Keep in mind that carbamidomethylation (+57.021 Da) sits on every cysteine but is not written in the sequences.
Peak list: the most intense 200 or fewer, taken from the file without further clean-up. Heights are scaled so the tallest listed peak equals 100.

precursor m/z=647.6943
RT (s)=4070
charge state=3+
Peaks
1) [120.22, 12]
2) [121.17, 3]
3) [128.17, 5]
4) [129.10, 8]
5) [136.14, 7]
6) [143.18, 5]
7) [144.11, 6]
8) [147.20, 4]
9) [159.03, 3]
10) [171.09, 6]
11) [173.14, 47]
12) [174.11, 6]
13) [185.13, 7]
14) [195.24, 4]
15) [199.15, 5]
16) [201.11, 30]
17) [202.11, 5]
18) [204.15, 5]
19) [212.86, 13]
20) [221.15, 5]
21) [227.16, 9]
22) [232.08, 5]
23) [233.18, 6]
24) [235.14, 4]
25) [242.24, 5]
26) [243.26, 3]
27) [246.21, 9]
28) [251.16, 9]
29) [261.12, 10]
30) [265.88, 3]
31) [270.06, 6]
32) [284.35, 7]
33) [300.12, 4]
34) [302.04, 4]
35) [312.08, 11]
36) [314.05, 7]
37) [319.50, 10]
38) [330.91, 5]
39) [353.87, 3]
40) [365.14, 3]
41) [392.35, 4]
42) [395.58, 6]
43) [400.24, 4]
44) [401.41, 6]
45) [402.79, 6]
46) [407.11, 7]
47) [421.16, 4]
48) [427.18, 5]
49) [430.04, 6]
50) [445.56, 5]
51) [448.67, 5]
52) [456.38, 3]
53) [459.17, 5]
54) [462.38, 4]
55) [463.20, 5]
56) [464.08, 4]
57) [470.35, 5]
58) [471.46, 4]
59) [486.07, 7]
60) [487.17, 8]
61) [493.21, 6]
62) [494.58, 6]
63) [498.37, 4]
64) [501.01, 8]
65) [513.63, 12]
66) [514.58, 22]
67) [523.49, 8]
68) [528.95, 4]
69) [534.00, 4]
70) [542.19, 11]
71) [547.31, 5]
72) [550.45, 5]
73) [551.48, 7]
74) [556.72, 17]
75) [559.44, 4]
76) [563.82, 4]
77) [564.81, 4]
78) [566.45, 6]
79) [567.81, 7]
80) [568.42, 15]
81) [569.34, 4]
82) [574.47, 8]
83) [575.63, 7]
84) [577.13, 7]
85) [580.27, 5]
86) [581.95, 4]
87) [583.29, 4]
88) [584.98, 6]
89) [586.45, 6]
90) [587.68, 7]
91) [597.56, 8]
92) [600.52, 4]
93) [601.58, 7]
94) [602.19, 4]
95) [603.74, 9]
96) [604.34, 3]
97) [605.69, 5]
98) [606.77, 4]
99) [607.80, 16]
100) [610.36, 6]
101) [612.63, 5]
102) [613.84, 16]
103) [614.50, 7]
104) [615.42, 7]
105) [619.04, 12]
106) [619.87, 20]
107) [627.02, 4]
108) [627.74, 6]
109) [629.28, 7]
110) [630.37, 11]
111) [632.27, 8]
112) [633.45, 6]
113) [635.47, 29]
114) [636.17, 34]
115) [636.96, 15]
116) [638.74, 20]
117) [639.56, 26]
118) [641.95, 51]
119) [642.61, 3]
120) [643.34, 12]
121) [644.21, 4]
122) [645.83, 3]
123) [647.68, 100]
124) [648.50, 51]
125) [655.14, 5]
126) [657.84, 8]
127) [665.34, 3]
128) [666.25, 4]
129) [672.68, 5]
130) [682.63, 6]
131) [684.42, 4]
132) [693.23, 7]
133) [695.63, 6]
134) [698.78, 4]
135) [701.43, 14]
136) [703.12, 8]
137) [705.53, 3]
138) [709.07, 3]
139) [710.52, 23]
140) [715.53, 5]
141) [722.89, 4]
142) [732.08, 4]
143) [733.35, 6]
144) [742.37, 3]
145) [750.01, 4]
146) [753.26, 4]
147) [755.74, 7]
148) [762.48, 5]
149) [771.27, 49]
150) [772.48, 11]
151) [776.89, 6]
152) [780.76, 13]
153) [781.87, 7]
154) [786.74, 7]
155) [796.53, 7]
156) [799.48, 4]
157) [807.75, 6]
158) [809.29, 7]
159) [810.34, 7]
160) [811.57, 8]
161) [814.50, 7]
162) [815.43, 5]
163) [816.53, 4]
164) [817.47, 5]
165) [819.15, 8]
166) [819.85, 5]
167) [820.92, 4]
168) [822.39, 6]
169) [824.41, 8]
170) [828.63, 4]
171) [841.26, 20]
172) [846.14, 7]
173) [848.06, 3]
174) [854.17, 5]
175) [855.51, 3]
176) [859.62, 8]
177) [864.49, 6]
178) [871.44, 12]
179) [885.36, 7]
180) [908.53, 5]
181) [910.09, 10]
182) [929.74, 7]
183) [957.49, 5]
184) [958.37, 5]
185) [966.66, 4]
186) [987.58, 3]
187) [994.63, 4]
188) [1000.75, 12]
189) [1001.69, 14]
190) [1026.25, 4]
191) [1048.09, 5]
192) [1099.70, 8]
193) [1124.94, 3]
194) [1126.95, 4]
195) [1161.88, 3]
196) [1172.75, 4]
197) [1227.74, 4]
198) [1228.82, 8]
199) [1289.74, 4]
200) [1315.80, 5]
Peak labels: 641.95 precursor-H2O^3, 771.27 b8 or y15^2, 173.14 a2, 201.11 b2, 514.58 y15^3, 701.43 y6, 657.84 y13^2, 1099.70 y10, 501.01 y9^2, 614.50 y12^2, 814.50 y16^2, 586.45 y5, 550.45 y10^2, 1227.74 y12, 799.48 y7-NH3
Suggested sequence: TVLSPESGAVAIDDALVKR [99%]
Modified residues: none
Calculated mass: 1940.0579 Da
Error: +1.7 ppm
Explained intensity: 16%
Organism: Methylorubrum extorquens
Observed mass: 1940.061 Da
Order not fixed by the main ion series: T1-V2, P5-E6, G8-A9, A11-D13, A15-R19

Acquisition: Sample source (organism): Methylorubrum extorquens PA1. Conditions of this sample: strain: PA1; material: bacterial cells; setting: in planta (Arabidopsis thaliana phyllosphere). Digest: trypsin. The instrument in this experiment was Orbitrap Fusion; ions were fragmented by HCD. Fragment masses are of low resolution, good to about 0.5 m/z.